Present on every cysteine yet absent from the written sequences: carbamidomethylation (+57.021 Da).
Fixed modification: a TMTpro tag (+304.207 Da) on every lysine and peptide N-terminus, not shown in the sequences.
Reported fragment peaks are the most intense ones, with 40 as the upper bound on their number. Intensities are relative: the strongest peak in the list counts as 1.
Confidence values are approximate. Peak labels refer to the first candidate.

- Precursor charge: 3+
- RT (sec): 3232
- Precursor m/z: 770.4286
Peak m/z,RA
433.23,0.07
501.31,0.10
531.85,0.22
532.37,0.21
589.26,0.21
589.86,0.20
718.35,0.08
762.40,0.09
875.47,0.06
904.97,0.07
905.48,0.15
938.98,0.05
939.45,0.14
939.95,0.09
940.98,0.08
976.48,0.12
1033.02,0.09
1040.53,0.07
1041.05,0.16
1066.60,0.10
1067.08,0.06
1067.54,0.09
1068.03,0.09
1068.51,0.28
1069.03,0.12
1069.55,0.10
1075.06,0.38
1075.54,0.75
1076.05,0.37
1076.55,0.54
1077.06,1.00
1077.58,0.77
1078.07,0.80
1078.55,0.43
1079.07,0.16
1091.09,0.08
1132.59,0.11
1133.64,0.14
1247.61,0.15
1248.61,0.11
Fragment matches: 501.31 [y5], 531.85 [y7(2+) +KE], 589.26 [y8(2+) +D], 718.35 [y11(2+) +AAD], 939.45 [y16(2+)], 433.23 [b1 +Q], 762.40 [b5], 875.47 [b6 +L], 1132.59 [b9 +AAD], 1247.61 [b10 +D], 905.48 [b12(2+) +KE], 976.48 [b14(2+) +AA], 1033.02 [b15(2+) +I], 1068.51 [b16(2+) +A], 1248.61 [b10+i]
First choice: QGNSALAADDKEAAIAR, probability 90%
Modifications: only the fixed ones
Chemical formula: C85[13C]14H167N25[15N]4O33
Error: +0.3 ppm
Intensity explained: 22%
Bond coverage: 9 of 16
From protein: Cysteine--tRNA ligase (cysS, A0A291QB06)
Observed mass: 2308.264 Da

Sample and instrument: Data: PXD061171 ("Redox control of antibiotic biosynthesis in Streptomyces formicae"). Taxonomy: Streptomyces formicae. The sample: material: whole-cell biomass; medium: SFM agar; time: 5 days growth. Enzyme used for proteolysis: trypsin. Acquisition details: instrument Orbitrap Eclipse, fragmentation CID. Low-resolution MS/MS; allow 0.5 m/z on fragment masses.